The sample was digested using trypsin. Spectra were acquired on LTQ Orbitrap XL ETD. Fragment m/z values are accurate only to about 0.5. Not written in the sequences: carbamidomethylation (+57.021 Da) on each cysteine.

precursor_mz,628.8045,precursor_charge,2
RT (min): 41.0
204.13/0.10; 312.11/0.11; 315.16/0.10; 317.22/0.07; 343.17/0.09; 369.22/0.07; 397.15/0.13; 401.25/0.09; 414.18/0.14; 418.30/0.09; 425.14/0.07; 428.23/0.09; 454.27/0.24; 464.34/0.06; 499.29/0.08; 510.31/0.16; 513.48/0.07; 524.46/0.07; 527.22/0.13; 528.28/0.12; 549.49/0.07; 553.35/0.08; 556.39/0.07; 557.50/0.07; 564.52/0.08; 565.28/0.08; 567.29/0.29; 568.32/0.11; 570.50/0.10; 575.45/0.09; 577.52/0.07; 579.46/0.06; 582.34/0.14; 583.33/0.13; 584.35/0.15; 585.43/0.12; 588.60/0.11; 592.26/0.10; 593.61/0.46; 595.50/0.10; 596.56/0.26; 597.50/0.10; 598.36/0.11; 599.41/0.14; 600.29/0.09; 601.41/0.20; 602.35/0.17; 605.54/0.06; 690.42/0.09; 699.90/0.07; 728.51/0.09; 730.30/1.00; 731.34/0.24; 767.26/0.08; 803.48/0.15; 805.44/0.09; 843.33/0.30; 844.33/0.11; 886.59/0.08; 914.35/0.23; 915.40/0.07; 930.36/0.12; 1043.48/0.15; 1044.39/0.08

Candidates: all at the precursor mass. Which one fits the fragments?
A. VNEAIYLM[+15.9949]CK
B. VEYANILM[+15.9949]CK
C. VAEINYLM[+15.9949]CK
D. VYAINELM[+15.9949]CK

A; VNEAIYLM[+15.9949]CK. Counting the matched b and y ions gives 12 for A, 6 for B, 8 for C and 5 for D.

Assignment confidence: 99%
Fragment ions:
a3 315.16
b3 343.17
b4-NH3 397.15
b4 414.18
y3 454.27
a5 499.29
b5-NH3 510.31
b5 527.22
y4 567.29
y4 isotope 568.32
y9++ 579.46
b6 690.42
y5 730.30
y5 isotope 731.34
b7 803.48
y6 843.33
y6 isotope 844.33
y7 914.35
y7 isotope 915.40
y8 1043.48
y8 isotope 1044.39